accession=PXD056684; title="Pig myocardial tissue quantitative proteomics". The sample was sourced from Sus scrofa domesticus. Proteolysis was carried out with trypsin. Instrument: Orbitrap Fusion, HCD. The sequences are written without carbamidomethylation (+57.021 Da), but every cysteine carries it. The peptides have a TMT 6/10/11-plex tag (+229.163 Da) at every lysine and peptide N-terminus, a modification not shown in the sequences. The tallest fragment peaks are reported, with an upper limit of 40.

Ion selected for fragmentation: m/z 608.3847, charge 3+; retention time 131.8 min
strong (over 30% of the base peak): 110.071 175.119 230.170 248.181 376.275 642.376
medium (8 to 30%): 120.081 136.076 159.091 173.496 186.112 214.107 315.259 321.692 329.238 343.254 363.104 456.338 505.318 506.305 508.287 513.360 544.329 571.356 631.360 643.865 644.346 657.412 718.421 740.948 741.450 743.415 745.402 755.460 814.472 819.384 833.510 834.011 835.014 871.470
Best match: IIGYWVEKK - secure, 98%
Modifications: only the fixed ones
Chemical formula: C80[13C]12H146N15[15N]3O19
Error: -0.1 ppm
Bonds covered: 4 of 8
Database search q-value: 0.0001
Observed mass: 1822.132 Da
Assigned peaks:
230.17 tag ion
376.28 y1
343.25 b1
315.26 a1
136.08 imm. Y
741.45 y8^2 M+1
740.95 y8^2
513.36 b3
456.34 b2
159.09 imm. W
Probably co-isolated: VSSQNIQDFPSVLR, charge 3, m/z 607.00; its peaks: y1 175.12, y5 571.36, b4 631.36, y6 718.42, b5 745.40